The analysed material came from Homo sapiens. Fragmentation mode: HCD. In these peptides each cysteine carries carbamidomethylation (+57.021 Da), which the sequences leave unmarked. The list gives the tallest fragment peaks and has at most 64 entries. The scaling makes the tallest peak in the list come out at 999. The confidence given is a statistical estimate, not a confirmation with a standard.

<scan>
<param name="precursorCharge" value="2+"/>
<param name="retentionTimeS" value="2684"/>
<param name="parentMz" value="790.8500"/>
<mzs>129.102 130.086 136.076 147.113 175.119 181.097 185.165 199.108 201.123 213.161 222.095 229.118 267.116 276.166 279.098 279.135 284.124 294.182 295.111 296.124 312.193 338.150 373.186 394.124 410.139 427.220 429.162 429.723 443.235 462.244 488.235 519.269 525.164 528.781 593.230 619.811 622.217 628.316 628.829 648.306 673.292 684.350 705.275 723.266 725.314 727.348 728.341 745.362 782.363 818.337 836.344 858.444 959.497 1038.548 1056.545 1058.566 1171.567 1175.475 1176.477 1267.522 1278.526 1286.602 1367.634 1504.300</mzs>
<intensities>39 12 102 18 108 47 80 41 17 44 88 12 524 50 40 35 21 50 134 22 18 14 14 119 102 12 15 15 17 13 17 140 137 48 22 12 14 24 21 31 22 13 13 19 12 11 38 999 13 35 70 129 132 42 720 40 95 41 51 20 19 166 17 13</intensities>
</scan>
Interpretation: MYDDPTLPEGWTR
Probability correct: 90%
Mods: none
Share of listed intensity explained: 85%
Organism: Homo sapiens
Order not fixed by the main ion series: M1-Y2
Ion assignments:
* 175.119 = y1
* 276.166 = y2
* 462.244 = y3
* 519.269 = y4
* 648.306 = y5
* 745.362 = y6
* 373.186 = y6^2+
* 858.444 = y7
* 429.723 = y7^2+
* 959.497 = y8
* 1056.545 = y9
* 528.781 = y9^2+
* 1171.567 = y10
* 1286.602 = y11
* 295.111 = b2
* 410.139 = b3
* 525.164 = b4
* 622.217 = b5
* 723.266 = b6
* 836.344 = b7
* 727.348 = y6-H2O
* 728.341 = y6-NH3
* 1038.548 = y9-H2O
* 818.337 = b7-H2O
* 267.116 = a2
* 181.097 = int. PT-H2O
* 199.108 = int. PT
* 279.098 = int. YD
* 284.124 = int. PEG
* 294.182 = int. PTL-H2O
* 312.193 = int. PTL
* 394.124 = int. YDD
* 427.220 = int. DPTL
* 429.162 = int. DDPT
* 136.076 = imm. Y